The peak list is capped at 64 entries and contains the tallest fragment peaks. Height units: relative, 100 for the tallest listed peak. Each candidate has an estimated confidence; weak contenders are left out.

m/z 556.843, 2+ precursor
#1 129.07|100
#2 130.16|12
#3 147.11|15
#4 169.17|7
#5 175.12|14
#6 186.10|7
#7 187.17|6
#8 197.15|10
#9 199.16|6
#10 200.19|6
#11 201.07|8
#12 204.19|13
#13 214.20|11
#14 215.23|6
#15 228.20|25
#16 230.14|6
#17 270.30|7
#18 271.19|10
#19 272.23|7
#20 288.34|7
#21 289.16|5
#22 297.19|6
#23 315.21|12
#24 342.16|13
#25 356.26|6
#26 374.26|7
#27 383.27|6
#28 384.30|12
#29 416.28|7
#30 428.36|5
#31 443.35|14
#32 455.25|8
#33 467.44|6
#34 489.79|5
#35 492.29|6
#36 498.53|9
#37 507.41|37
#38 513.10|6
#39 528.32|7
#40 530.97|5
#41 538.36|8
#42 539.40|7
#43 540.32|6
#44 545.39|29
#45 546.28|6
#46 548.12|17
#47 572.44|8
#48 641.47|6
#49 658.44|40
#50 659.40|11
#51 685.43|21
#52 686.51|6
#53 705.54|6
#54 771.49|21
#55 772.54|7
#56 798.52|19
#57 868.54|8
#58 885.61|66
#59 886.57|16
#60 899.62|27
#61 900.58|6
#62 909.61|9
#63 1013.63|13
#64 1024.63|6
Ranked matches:
1. VKNILGNQVK - 99%
Matched intensity: 57%; Neutral mass: 1111.671 Da
Labelled peaks: 147.11: y(1); 374.26: y(3); 545.39: y(5); 658.44: y(6); 771.49: y(7); 885.61: y(8); 443.35: y(8)++; 1013.63: y(9); 507.41: y(9)++; 228.20: b(2); 342.16: b(3); 455.25: b(4); 129.07: y(1)-H2O; 356.26: y(3)-H2O; 528.32: y(5)-NH3; 641.47: y(6)-NH3; 868.54: y(8)-NH3; 200.19: a(2); 548.12: parent-H2O++; 546.28: y(5) isotope; 659.40: y(6) isotope; 772.54: y(7) isotope; 886.57: y(8) isotope

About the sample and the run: Biological source: Buchnera aphidicola str. APS (Acyrthosiphon pisum). The digesting enzyme was trypsin. Tandem mass spectra were obtained on Orbitrap Fusion. Fragment m/z values are accurate only to about 0.5.